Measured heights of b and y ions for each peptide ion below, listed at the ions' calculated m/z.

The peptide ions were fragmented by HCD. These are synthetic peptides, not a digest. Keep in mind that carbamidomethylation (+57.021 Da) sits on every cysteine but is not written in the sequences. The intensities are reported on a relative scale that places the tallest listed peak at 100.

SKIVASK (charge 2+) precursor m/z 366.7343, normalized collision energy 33
147.113 = 68 (y1) | 216.134 = 80 (b2) | 234.145 = 97 (y2) | 305.182 = 100 (y3) | 323.218 = 9 (y6 2+) | 329.218 = 24 (b3) | 404.250 = 72 (y4) | 428.287 = 5 (b4) | 499.324 = 10 (b5) | 517.334 = 87 (y5)
645.429 = 4 (y6)

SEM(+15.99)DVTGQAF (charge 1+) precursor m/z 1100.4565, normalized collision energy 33
166.086 = 6 (y1) | 217.082 = 10 (b2) | 237.123 = 3 (y2) | 364.117 = 21 (b3) | 365.182 = 5 (y3) | 479.144 = 100 (b4) | 523.251 = 11 (y5) | 578.213 = 35 (b5) | 679.260 = 20 (b6) | 736.282 = 8 (b7)
864.340 = 6 (b8) | 935.378 = 10 (b9)

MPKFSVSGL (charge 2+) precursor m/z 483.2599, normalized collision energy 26
132.102 = 25 (y1) | 189.123 = 39 (y2) | 229.101 = 4 (b2) | 276.155 = 21 (y3) | 357.195 = 4 (b3) | 389.202 = 2 (b7 2+) | 417.740 = 43 (y8 2+) | 462.256 = 3 (y5) | 504.264 = 3 (b4) | 591.296 = 4 (b5)
609.324 = 3 (y6) | 690.364 = 25 (b6) | 737.419 = 17 (y7) | 777.396 = 29 (b7) | 834.472 = 100 (y8)

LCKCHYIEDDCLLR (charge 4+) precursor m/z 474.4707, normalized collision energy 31
144.605 = 1 (y2 2+) | 175.119 = 34 (y1) | 201.147 = 2 (y3 2+) | 274.122 = 13 (b2) | 281.163 = 4 (y4 2+) | 288.203 = 100 (y2) | 350.157 = 1 (b5 2+) | 401.287 = 62 (y3) | 407.179 = 2 (b9 3+) | 431.689 = 10 (b6 2+)
488.231 = 10 (b7 2+) | 552.752 = 10 (b8 2+) | 561.318 = 16 (y4) | 562.248 = 1 (b4) | 574.255 = 2 (b13 3+) | 610.265 = 19 (b9 2+) | 667.779 = 29 (b10 2+) | 699.307 = 5 (b5) | 747.794 = 3 (b11 2+) | 862.370 = 8 (b6)
975.454 = 6 (b7) | 1104.496 = 1 (b8) | 1334.550 = 1 (b10)

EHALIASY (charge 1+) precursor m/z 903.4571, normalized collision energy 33
267.109 = 41 (b2) | 269.113 = 2 (y2) | 338.146 = 100 (b3) | 451.230 = 58 (b4) | 564.314 = 23 (b5) | 635.351 = 11 (b6) | 722.383 = 3 (b7)

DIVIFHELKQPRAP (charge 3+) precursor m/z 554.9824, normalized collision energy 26
116.071 = 1 (y1) | 229.118 = 25 (b2) | 328.187 = 12 (b3) | 348.711 = 2 (y6 2+) | 405.253 = 2 (y7 2+) | 440.262 = 10 (y4) | 441.271 = 3 (b4) | 469.775 = 1 (y8 2+) | 538.304 = 10 (y9 2+) | 568.320 = 6 (y5)
611.838 = 30 (y10 2+) | 612.343 = 21 (b10 2+) | 668.380 = 53 (y11 2+) | 696.415 = 2 (y6) | 717.914 = 100 (y12 2+) | 809.499 = 2 (y7) | 854.441 = 1 (b7) | 938.542 = 2 (y8) | 967.525 = 1 (b8)

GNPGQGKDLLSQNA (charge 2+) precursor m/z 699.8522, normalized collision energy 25
172.072 = 7 (b2) | 204.098 = 17 (y2) | 332.156 = 7 (y3) | 419.188 = 14 (y4) | 454.204 = 3 (b5) | 532.273 = 3 (y5) | 598.307 = 3 (b12 2+) | 614.320 = 100 (y12 2+) | 655.328 = 7 (b13 2+) | 867.432 = 7 (b9)
945.500 = 10 (y9) | 980.516 = 17 (b10) | 1067.548 = 7 (b11) | 1195.607 = 7 (b12)

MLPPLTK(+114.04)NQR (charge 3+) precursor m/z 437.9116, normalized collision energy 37
175.119 = 40 (y1) | 245.132 = 13 (b2) | 303.178 = 11 (y2) | 330.183 = 4 (y4 2+) | 417.220 = 27 (y3) | 437.249 = 3 (y6 2+) | 448.257 = 4 (b7 2+) | 485.775 = 32 (y7 2+) | 534.301 = 36 (y8 2+) | 659.358 = 19 (y4)
760.406 = 73 (y5) | 873.490 = 44 (y6) | 970.543 = 100 (y7)

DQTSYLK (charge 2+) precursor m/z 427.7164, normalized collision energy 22
147.113 = 16 (y1) | 244.093 = 41 (b2) | 260.197 = 10 (y2) | 345.140 = 4 (b3) | 370.203 = 2 (y6 2+) | 423.260 = 7 (y3) | 510.292 = 23 (y4) | 611.340 = 100 (y5) | 739.398 = 5 (y6)